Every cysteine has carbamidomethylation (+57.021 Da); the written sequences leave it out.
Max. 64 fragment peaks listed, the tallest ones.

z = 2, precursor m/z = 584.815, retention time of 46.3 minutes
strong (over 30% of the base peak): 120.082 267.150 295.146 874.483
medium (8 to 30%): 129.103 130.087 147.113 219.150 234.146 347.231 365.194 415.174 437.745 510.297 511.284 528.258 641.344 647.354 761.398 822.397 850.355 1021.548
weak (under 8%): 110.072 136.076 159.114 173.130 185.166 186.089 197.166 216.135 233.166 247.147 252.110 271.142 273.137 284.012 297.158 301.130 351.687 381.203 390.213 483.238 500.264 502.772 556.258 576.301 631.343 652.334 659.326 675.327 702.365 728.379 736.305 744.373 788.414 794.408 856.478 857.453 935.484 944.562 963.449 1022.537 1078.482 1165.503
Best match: FFLNHYLSK, probability 99%
Modifications: none
Calculated monoisotopic mass: 1167.6077 Da
Backbone bonds with an ion: 8 of 8
Neutral mass: 1167.615 Da
Order not fixed by the main ion series: none
Peak annotations:
ion	m/z
imm. H	110.072
imm. F	120.082
y1-H2O	129.103
y1-NH3	130.087
imm. Y	136.076
y1	147.113
y2-H2O	216.135
y2	234.146
int. NH	252.110
a2	267.150
int. HY-CO	273.137
b2	295.146
int. HY	301.130
y3	347.231
int. LNH	365.194
y6++	381.203
int. NHY	415.174
y7++	437.745
y4	510.297
y8++	511.284
int. LNHY	528.258
precursor-NH3++	576.301
y5	647.354
y6-NH3	744.373
y6	761.398
b6	822.397
y7-H2O	856.478
y7-NH3	857.453
y7	874.483
b7	935.484
y8	1021.548

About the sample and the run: The sample was prepared from Homo sapiens. MS/MS fragmentation: HCD.